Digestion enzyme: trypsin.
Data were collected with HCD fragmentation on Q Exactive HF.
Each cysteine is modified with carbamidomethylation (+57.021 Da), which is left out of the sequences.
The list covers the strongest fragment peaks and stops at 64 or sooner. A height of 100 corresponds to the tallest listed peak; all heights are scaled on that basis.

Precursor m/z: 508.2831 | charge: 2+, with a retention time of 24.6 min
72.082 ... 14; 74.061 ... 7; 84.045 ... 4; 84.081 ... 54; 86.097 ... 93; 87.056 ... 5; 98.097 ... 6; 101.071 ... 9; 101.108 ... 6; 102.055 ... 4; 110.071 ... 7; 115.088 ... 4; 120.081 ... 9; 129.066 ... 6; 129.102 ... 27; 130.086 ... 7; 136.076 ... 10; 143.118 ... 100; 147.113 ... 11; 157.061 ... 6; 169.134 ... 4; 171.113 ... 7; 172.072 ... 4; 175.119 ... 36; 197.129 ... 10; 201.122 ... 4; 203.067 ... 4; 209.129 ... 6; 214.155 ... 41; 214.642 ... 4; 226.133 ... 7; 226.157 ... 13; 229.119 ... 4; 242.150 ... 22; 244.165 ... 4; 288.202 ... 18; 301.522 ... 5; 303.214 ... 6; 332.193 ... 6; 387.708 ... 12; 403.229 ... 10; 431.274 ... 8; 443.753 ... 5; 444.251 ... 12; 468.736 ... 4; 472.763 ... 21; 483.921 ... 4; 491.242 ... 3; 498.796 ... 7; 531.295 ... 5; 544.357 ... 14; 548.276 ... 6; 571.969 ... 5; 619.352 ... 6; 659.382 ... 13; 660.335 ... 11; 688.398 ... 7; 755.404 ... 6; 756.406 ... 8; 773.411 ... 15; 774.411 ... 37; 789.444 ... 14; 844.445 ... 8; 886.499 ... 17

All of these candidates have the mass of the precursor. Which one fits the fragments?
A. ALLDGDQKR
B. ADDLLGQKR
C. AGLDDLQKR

Candidate C. Matched b and y ions: 4 for A, 4 for B and 11 for C.

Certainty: almost certain, 99%
Peak annotations: 84.045 is immonium Q-NH3 | 84.081 is immonium K-NH3 | 86.097 is immonium L/I | 101.071 is a2 | 101.108 is immonium K | 129.066 is b2 | 175.119 is y1 | 214.155 is a3 | 242.150 is b3 | 303.214 is y2 | 387.708 is y6^2 | 431.274 is y3 | 444.251 is y7^2 | 472.763 is y8^2 | 544.357 is y4 | 659.382 is y5 | 756.406 is y6-H2O | 774.411 is y6